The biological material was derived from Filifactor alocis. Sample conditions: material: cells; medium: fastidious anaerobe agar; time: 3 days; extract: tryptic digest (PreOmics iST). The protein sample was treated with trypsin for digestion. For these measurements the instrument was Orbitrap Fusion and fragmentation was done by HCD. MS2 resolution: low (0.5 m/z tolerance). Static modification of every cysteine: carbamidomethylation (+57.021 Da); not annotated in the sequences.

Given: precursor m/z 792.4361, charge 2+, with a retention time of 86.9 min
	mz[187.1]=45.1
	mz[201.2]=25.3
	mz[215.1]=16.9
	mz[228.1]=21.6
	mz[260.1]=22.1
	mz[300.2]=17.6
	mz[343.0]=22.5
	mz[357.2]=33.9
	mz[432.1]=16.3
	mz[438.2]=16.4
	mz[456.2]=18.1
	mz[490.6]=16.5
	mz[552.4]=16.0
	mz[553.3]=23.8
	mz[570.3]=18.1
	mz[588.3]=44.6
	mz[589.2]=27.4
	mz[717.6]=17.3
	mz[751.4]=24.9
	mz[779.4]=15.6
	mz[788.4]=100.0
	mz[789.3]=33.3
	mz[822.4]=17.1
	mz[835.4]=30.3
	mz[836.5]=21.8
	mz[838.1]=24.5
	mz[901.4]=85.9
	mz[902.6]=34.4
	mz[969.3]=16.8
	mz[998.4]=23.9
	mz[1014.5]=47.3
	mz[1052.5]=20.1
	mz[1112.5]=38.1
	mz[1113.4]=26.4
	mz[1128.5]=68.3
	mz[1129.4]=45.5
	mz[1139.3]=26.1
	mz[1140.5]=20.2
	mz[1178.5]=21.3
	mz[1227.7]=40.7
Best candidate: GLGEVNLLAEGVGDLK (prob. 99%)
Elemental formula: C69H118N18O24
Calculated monoisotopic mass: 1582.8566 Da
Matched intensity: 57%
Protein match: RmuC domain protein (HMPREF0389_00712, D6GPT9)
Location: 158-173
Species: Filifactor alocis
Neutral mass: 1582.858 Da
Ion assignments: 260.1 (y2), 432.1 (y4), 588.3 (y6), 788.4 (y8), 901.4 (y9), 1014.5 (y10), 1128.5 (y11), 1227.7 (y12), 228.1 (b3), 357.2 (b4), 456.2 (b5), 570.3 (b6), 438.2 (b5-H2O), 553.3 (b6-NH3), 779.4 (b8-NH3), 789.3 (y8 isotope), 902.6 (y9 isotope), 1129.4 (y11 isotope)